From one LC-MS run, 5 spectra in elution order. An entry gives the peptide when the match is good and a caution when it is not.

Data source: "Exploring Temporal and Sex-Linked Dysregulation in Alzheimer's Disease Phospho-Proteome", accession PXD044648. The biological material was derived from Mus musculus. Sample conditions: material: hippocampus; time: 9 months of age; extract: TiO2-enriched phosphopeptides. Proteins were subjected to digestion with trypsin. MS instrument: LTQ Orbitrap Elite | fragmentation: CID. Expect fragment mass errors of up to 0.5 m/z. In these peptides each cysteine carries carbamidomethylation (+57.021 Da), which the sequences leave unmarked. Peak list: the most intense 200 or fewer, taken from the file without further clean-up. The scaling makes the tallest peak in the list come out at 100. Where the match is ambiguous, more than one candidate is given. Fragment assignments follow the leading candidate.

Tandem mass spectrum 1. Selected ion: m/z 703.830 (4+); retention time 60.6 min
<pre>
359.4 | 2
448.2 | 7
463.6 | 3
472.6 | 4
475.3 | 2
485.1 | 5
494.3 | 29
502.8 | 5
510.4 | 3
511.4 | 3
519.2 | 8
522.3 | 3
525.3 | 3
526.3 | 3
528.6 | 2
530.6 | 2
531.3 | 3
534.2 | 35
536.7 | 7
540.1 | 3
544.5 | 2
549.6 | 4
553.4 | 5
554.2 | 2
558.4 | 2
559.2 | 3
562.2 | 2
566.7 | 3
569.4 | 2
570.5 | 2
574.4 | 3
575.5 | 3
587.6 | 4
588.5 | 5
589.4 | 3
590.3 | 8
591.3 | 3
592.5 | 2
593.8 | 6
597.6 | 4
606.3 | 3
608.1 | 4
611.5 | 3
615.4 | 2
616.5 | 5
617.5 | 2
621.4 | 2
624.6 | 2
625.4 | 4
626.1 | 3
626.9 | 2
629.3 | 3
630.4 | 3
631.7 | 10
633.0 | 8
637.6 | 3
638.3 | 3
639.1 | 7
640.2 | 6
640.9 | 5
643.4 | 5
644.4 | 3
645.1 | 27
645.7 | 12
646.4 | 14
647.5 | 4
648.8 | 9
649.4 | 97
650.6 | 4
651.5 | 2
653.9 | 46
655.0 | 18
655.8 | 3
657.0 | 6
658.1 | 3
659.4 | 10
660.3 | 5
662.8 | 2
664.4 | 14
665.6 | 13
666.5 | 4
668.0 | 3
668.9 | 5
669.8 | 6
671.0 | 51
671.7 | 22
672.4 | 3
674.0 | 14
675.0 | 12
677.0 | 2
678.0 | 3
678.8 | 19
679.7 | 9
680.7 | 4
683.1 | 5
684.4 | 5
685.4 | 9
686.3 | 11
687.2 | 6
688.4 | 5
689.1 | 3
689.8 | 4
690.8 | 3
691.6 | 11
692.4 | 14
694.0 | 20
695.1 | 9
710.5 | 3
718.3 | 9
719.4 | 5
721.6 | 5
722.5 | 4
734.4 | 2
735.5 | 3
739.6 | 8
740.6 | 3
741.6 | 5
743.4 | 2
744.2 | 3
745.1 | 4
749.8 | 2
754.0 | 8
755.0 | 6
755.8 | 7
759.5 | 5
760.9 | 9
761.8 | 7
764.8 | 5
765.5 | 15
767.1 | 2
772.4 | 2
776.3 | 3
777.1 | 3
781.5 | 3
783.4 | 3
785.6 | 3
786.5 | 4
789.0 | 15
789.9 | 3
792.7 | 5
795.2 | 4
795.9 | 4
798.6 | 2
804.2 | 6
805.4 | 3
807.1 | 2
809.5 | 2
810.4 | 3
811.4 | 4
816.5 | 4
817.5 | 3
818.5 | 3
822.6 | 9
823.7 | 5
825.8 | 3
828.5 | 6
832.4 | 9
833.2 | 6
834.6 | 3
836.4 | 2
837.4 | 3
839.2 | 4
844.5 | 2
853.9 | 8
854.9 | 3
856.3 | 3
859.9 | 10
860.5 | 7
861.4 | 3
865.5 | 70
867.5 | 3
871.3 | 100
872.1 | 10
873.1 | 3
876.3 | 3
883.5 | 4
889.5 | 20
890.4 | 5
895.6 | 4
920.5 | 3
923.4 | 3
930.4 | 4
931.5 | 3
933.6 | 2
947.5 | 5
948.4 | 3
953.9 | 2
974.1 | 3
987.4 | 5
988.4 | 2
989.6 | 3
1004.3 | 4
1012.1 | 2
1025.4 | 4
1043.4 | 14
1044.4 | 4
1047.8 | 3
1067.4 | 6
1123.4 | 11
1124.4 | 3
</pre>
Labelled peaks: [(871.3, "y25³⁺"), (646.4, "b7-H3PO4"), (718.3, "y7 or b13²⁺")]
Interpretation: TVPAT[Phospho]PPRTGS[Phospho]PLTVATGNDQAATEAK at M+1
Confidence: 0.25
Alternative assignments: T[Phospho]VPATPPRTGS[Phospho]PLTVATGNDQAATEAK at M+1, 0.25; TVPATPPRTGS[Phospho]PLT[Phospho]VATGNDQAATEAK at M+1, 0.10; T[Phospho]VPAT[Phospho]PPRTGSPLTVATGNDQAATEAK at M+1, 0.10

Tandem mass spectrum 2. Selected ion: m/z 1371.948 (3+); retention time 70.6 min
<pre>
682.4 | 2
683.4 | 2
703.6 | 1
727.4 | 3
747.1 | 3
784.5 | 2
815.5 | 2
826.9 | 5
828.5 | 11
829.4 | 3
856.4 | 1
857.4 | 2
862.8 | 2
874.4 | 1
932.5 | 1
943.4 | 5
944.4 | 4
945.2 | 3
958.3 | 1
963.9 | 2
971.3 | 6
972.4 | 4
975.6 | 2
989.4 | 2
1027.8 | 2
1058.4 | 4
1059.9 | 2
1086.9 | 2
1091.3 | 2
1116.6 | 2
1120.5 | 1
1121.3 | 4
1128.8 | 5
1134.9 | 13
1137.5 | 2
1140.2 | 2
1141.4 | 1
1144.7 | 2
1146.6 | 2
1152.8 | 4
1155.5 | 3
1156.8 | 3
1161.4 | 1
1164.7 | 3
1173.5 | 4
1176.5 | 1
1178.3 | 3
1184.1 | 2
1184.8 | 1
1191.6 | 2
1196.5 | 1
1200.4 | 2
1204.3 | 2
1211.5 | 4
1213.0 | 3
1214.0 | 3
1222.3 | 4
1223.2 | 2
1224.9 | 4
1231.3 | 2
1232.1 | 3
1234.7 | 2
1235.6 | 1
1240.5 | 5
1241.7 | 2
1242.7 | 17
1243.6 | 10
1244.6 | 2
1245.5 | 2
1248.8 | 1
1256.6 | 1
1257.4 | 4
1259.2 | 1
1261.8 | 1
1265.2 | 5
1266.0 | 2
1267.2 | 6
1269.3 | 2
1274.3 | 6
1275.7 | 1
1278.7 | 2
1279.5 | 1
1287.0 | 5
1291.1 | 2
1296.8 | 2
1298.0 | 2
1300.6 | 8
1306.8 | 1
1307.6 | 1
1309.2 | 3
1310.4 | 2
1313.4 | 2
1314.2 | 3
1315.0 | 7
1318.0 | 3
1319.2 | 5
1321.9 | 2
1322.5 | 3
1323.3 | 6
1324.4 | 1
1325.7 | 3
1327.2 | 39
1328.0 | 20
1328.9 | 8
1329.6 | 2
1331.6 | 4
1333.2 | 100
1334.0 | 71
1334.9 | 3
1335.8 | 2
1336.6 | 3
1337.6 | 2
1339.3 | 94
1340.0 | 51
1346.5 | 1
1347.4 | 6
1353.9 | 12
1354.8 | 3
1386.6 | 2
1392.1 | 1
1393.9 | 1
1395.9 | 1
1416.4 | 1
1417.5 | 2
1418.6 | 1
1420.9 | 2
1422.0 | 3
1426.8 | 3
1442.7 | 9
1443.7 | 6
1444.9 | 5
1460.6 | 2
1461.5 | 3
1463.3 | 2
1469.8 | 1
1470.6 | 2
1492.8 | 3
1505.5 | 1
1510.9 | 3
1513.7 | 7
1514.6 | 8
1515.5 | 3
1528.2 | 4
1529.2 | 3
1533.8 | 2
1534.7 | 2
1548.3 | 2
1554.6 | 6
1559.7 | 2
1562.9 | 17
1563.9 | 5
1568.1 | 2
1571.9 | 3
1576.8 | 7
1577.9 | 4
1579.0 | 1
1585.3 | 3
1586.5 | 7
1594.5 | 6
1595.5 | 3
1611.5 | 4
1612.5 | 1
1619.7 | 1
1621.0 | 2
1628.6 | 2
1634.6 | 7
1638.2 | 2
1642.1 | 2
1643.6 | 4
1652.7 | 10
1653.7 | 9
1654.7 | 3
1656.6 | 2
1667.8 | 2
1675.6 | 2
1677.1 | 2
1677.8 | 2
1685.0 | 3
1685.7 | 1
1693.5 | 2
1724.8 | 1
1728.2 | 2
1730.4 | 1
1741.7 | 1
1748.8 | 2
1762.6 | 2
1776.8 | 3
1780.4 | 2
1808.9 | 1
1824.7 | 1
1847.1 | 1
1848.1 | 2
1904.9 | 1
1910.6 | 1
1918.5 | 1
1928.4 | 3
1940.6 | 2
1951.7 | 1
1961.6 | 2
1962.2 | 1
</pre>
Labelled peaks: [(727.4, "y6"), (828.5, "y7"), (943.4, "y8"), (1058.4, "y9"), (1442.7, "y13"), (1652.7, "y15"), (1134.9, "y21²⁺"), (1242.7, "y23²⁺"), (1562.9, "y29²⁺"), (989.4, "b9"), (1347.4, "b13"), (1514.6, "b14"), (1287.0, "b25-H3PO4²⁺"), (1327.2, "b25-H2O²⁺"), (1339.3, "precursor-H3PO4³⁺"), (829.4, "y7 13C"), (944.4, "y8 13C"), (1443.7, "y13 13C"), (1515.5, "b14 13C"), (1653.7, "y15 13C")]
Interpretation: ESESEAKLDGETAS[Phospho]DSESRAETAPLPTSVDDTPEVLNR at M+1
Confidence: 0.55
Alternative assignments: ESESEAKLDGET[Phospho]ASDSESRAETAPLPTSVDDTPEVLNR at M+1, 0.25

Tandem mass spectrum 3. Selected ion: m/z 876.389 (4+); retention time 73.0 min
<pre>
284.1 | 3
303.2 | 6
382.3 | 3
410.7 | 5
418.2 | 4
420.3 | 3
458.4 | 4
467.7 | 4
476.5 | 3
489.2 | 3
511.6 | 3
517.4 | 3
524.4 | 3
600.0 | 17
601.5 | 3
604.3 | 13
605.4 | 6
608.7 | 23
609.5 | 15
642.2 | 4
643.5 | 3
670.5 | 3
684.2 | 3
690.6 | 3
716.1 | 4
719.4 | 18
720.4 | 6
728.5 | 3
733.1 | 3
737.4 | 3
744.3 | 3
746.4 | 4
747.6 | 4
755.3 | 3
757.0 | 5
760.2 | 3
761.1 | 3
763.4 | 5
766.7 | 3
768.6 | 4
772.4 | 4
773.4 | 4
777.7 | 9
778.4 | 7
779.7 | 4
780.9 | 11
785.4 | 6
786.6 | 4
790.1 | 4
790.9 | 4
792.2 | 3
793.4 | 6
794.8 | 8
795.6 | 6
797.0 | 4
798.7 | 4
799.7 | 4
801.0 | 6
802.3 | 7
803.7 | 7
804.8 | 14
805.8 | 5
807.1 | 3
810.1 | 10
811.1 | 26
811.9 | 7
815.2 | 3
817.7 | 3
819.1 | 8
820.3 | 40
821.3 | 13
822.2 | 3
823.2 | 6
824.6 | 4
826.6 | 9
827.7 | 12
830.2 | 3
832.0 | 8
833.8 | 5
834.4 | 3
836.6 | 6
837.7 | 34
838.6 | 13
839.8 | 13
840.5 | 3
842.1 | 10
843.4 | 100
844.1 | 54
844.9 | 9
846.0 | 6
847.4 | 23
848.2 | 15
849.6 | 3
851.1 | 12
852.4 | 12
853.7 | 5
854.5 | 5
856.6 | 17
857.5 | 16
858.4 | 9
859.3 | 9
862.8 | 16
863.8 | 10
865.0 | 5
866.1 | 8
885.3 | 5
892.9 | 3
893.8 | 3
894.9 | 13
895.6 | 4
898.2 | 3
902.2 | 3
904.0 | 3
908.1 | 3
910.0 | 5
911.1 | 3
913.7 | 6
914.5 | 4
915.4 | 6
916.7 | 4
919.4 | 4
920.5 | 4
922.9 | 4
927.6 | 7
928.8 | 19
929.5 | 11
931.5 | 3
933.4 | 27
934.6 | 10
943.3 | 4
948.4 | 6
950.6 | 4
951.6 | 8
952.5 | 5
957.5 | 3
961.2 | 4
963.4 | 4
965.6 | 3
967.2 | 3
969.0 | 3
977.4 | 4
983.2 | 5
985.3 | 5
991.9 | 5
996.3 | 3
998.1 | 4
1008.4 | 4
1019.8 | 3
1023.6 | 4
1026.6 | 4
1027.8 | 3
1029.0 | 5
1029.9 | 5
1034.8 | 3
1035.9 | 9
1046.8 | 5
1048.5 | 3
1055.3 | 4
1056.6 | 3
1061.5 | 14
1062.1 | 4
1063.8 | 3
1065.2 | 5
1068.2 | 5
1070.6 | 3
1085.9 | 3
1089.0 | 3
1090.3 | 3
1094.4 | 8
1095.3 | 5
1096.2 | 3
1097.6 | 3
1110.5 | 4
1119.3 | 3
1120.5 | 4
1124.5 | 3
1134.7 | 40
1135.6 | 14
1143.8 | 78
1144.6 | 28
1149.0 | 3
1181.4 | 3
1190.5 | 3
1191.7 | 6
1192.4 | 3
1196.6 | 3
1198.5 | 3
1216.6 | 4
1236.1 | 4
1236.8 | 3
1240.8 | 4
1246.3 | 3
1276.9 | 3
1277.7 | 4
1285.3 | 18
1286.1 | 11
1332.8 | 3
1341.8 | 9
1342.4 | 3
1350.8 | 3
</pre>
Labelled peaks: [(303.2, "y2"), (418.2, "y3"), (489.2, "y4"), (604.3, "y5"), (719.4, "y6"), (820.3, "y7"), (933.4, "y8"), (1216.6, "y10"), (608.7, "y10²⁺"), (642.2, "b6"), (852.4, "b8"), (951.6, "b9"), (1035.9, "b19²⁺"), (1143.8, "b21²⁺"), (1285.3, "b23²⁺"), (1341.8, "b24²⁺"), (1094.4, "b21-H3PO4²⁺"), (1134.7, "b21-H2O²⁺"), (780.9, "b15-H3PO4²⁺ or y13²⁺"), (605.4, "y5 13C"), (720.4, "y6 13C"), (821.3, "y7 13C"), (952.5, "b9 13C")]
Interpretation: GKETPEPLVEEGPQS[Phospho]PEGESQPWLTDDADQR at M+1
Confidence: 0.85
Alternative assignments: GKETPEPLVEEGPQSPEGES[Phospho]QPWLTDDADQR at M+1, 0.05
Mods: phosphorylation on S15 | Molecular formula: C145H222N39O60P | Organism: Mus musculus

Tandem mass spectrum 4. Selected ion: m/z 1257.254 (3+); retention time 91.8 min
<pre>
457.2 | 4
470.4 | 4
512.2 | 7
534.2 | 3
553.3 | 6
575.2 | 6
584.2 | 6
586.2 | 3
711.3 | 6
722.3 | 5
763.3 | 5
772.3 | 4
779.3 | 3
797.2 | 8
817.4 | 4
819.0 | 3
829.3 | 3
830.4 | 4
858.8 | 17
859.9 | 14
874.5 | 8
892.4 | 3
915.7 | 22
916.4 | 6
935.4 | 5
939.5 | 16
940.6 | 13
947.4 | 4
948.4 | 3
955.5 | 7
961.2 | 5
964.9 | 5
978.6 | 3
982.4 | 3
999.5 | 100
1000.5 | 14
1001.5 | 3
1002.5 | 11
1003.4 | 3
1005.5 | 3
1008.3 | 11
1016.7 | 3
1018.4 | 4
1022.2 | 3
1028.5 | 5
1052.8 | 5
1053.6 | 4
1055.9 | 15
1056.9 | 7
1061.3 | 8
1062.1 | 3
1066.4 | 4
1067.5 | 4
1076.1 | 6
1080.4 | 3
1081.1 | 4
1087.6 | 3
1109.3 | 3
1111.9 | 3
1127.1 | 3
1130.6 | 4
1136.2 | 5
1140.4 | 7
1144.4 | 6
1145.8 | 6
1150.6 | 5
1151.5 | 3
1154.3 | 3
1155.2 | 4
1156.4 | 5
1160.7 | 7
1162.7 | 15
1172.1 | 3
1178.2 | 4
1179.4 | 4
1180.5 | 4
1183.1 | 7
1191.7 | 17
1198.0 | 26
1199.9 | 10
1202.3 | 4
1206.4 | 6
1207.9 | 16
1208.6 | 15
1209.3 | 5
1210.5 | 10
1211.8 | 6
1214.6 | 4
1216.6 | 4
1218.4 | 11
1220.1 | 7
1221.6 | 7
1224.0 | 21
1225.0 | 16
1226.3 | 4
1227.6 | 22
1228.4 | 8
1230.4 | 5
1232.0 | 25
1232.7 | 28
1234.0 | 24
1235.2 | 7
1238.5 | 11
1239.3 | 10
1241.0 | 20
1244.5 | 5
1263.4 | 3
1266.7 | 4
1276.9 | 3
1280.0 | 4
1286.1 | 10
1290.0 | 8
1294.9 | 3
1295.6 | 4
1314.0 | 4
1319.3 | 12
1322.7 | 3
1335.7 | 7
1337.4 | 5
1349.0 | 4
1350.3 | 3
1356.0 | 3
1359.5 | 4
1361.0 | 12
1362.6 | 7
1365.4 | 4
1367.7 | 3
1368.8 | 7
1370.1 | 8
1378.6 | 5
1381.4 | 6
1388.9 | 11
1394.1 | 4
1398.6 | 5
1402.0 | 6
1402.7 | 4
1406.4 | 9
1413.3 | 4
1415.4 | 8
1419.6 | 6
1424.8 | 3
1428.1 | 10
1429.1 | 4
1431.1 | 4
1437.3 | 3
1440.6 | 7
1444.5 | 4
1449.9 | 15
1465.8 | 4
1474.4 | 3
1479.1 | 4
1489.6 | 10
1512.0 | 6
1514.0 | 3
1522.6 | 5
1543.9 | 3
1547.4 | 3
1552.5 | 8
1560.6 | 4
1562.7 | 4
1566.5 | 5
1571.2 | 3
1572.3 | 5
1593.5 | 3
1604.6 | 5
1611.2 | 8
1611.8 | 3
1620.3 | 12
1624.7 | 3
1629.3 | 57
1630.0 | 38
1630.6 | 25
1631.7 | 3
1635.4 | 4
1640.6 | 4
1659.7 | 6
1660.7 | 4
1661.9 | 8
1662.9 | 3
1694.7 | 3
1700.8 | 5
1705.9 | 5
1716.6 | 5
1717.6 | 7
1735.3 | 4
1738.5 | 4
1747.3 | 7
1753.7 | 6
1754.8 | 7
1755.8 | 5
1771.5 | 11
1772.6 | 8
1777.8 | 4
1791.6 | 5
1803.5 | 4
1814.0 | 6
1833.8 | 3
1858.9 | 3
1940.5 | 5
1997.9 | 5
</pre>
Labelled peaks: [(575.2, "y5"), (947.4, "y9"), (1162.7, "y11"), (1449.9, "y13"), (1562.7, "y14"), (915.7, "y17²⁺"), (1997.9, "y19"), (999.5, "y19²⁺"), (1191.7, "y23²⁺"), (1629.3, "y31²⁺"), (1370.1, "y27-H3PO4²⁺"), (1620.3, "y31-H2O²⁺"), (1630.6, "a16"), (1055.9, "b21²⁺ or y20²⁺"), (1771.5, "y35-H3PO4²⁺ or b17"), (948.4, "y9 13C")]
Interpretation: EATPLPPPENSSS[Phospho]PSSLPALGPLWTTNEEGGEAVEK at M+1
Confidence: 0.40
Alternative assignments: EATPLPPPENS[Phospho]SSPSSLPALGPLWTTNEEGGEAVEK at M+1, 0.25; EATPLPPPENSS[Phospho]SPSSLPALGPLWTTNEEGGEAVEK at M+1, 0.20

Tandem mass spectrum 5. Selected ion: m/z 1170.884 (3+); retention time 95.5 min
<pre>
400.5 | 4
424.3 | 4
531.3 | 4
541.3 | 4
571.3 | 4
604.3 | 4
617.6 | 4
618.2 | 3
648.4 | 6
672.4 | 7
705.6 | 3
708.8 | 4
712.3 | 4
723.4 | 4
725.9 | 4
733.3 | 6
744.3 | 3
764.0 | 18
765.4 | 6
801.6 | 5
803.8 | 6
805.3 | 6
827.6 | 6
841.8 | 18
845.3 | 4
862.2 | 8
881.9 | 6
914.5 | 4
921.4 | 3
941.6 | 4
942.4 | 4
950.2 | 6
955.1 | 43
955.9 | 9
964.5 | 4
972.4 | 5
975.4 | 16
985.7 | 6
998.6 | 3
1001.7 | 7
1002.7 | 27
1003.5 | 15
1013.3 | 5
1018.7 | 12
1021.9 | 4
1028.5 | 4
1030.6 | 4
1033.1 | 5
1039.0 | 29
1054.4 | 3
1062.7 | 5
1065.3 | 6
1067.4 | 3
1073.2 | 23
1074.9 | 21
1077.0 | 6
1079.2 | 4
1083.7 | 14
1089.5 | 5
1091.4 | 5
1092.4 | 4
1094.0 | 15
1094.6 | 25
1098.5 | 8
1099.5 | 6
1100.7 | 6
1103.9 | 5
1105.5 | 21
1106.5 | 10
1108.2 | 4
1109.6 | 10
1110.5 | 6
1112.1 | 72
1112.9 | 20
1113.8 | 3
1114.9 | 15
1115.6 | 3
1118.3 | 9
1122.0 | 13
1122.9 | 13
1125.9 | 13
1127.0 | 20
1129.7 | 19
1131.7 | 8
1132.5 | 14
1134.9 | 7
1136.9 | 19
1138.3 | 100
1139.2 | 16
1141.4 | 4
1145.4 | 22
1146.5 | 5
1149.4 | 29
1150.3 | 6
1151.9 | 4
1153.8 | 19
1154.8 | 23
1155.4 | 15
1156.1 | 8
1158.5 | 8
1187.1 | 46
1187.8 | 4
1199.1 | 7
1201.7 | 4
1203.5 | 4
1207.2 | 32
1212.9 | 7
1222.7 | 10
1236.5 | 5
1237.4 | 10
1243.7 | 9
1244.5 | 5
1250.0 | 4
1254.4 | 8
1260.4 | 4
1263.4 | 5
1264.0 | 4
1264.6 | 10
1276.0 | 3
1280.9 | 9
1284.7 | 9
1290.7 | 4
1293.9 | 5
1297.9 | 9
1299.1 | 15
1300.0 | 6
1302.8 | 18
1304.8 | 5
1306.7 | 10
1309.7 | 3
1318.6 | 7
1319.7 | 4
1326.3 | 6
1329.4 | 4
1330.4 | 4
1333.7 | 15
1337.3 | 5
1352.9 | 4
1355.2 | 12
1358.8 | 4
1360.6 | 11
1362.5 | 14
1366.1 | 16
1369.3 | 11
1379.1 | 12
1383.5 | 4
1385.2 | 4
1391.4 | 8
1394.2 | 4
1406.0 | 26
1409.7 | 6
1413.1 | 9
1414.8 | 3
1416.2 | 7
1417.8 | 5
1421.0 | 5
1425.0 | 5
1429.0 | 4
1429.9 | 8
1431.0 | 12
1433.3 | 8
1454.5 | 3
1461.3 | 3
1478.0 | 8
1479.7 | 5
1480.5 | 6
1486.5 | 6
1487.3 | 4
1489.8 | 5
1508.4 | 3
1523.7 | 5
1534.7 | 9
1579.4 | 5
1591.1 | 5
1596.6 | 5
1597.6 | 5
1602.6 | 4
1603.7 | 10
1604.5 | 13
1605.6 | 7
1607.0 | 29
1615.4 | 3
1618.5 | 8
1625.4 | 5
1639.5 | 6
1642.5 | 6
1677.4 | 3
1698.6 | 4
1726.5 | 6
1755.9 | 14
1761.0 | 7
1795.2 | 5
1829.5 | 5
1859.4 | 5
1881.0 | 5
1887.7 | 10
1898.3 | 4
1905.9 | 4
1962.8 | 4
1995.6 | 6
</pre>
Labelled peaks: [(1109.6, "y10"), (1299.1, "y24²⁺"), (1355.2, "y25²⁺"), (914.5, "b9"), (985.7, "b10"), (1243.7, "b12"), (1358.8, "b13"), (1391.4, "b27²⁺"), (1333.7, "b26-H2O²⁺"), (1406.0, "y26²⁺ or b28-H3PO4²⁺"), (1138.3, "precursor-H3PO4³⁺"), (1110.5, "y10 13C"), (1244.5, "b12 13C")]
Interpretation: GLEPGVFTLAEEDDEPEGPPGS[Phospho]PGPEPQTVLLR at M+1
Confidence: 0.25
Alternative assignments: GLEPGVFTLAEEDDEPEGPPGSPGPEPQ[Deamidated]T[Phospho]VLLR, 0.20; GLEPGVFTLAEEDDEPEGPPGSPGPEPQT[Phospho]VLLR at M+1, 0.05